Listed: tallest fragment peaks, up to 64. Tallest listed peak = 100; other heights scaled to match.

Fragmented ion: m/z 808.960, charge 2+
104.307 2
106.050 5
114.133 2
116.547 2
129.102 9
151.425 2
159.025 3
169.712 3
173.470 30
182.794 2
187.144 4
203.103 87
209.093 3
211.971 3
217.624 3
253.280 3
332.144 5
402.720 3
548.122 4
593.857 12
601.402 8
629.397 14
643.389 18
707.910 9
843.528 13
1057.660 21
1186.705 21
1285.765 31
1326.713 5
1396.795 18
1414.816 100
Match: KTLTGKTITLEVEPS
P(correct): 99%
Close rivals: nothing close
PTMs: none
Formula: C71H125N17O25
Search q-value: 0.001
Precursor neutral mass: 1615.905 Da
Order not shown by the fragments: K1-K6, T7-I8, T9-L10
Peak assignments: {"y1": 106.050, "y2": 203.103, "y3": 332.144, "b11^2": 593.857, "a6": 601.402, "b6": 629.397, "b12^2": 643.389, "b13^2": 707.910, "b8": 843.528, "b10": 1057.660, "b11": 1186.705, "b12": 1285.765, "b13-H2O": 1396.795, "b13": 1414.816}

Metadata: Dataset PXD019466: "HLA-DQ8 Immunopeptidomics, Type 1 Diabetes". Taxonomy: Homo sapiens. Sample conditions: material: B lymphoblastoid cells (EBV-transformed), HLA-DQ8 immunopurified peptides; extract: anti-HLA-DQ immunoaffinity, acid elution. Keep in mind that nobody digested this sample with a protease before measuring it. Analysis was carried out on Orbitrap Fusion.